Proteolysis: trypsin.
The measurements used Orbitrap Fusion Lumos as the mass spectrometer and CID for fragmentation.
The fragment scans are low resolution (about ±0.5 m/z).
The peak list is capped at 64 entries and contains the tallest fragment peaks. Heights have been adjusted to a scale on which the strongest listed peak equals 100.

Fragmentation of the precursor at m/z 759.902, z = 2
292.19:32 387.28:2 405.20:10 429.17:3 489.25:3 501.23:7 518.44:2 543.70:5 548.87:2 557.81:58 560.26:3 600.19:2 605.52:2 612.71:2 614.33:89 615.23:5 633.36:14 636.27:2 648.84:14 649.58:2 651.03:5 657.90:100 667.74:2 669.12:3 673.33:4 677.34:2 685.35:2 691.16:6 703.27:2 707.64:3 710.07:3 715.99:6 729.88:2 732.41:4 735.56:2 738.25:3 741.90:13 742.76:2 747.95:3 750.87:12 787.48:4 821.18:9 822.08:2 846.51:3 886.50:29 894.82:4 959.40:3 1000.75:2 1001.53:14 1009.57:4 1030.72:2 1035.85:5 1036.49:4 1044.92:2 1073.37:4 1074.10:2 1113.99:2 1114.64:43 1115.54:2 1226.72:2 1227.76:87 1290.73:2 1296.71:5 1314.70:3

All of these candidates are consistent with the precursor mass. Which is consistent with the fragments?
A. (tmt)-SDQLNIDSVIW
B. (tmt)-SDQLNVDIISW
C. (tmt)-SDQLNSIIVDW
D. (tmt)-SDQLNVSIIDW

Answer B: (tmt)-SDQLNVDIISW.

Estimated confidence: 99%
Peaks accounted for:
292.19	y2
405.20	y3
560.26	b3
633.36	y5
673.33	b4
732.41	y6
750.87	prec-H2O 2+
787.48	b5
846.51	y7
886.50	b6
1001.53	b7
1114.64	b8
1115.54	b8 M+1
1227.76	b9
1296.71	b10-H2O
1314.70	b10